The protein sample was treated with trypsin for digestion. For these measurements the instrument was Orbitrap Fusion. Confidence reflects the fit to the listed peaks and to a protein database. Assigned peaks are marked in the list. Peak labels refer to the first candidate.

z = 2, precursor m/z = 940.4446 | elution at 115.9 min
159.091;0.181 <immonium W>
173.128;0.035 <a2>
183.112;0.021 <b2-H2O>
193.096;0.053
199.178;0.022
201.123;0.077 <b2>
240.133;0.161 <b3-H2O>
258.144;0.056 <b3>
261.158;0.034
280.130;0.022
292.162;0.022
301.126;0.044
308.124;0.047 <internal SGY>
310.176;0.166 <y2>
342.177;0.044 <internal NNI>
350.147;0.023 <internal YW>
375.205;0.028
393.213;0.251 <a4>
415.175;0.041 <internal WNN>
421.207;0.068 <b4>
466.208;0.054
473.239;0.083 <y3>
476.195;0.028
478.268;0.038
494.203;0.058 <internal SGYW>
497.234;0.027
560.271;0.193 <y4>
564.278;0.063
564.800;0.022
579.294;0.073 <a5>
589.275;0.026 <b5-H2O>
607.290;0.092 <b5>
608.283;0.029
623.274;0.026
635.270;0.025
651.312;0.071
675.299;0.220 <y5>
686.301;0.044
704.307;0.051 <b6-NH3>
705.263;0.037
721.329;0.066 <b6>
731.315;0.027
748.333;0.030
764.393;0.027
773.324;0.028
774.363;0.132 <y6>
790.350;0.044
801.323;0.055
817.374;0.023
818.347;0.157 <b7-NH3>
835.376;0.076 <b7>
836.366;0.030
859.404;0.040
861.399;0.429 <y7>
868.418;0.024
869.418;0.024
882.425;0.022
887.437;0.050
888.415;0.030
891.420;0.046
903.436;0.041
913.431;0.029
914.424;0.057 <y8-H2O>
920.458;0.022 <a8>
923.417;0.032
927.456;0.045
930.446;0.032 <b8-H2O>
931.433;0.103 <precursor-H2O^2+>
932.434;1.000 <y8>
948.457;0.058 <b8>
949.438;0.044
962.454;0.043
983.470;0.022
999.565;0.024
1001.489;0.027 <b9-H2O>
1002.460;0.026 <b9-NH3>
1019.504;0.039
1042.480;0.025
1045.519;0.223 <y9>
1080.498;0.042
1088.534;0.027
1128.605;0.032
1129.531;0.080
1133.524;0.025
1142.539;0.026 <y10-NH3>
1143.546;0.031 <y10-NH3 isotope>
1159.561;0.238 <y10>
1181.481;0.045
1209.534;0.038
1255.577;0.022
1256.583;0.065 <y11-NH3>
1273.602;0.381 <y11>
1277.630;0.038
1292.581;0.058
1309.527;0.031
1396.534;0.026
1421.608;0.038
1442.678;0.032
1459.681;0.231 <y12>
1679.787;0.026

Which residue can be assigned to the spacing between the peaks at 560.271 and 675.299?
Here the gap is 115.028, a match for aspartate (D) with its residue mass of 115.027.

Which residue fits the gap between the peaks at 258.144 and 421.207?
It works out to 163.063, which fits tyrosine (Y) (residue mass 163.063).

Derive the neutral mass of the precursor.
1878.875 Da, where the mass equals 2 times (m/z − 1.00728).

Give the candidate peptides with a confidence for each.
LSGYWNNIASVDSYYK (almost certain)